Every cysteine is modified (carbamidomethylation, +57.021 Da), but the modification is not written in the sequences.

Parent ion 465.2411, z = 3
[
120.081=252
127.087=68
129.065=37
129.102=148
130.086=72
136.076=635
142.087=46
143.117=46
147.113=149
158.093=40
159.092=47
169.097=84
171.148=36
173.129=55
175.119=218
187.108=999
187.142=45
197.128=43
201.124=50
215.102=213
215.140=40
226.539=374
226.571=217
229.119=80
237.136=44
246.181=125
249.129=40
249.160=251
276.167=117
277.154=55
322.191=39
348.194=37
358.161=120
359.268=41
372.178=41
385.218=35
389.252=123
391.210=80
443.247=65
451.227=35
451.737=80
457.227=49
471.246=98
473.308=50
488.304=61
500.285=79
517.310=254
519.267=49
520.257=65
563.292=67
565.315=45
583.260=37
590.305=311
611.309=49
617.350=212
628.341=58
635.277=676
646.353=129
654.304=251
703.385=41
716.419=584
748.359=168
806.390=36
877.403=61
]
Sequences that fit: {"RSFEDLEQLTR": "99%"}
Precursor error: +1.2 ppm
Backbone bonds with an ion: 8 of 10
Protein match: Serine--tRNA ligase (serS, A0ABX5QU54)
Position in protein: 295-305
Peptide ends: one end was not made by the enzyme
Order not fixed by the main ion series: R1-F3
Peaks accounted for: {"120.08": "Imm-F", "158.09": "y1-NH3", "175.12": "y1", "276.17": "y2", "358.16": "int. EDL", "389.25": "y3", "391.21": "b3", "500.29": "y4-NH3", "517.31": "y4", "520.26": "b4", "628.34": "y5-H2O", "635.28": "b5", "646.35": "y5", "748.36": "b6", "877.40": "b7"}

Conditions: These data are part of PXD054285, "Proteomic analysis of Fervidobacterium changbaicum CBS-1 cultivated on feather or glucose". Sample species: Fervidobacterium changbaicum. Recorded for this sample: strain: CBS-1; genome: CP026721. Digestion enzyme: trypsin. Tandem mass spectra were obtained on Orbitrap Exploris 480.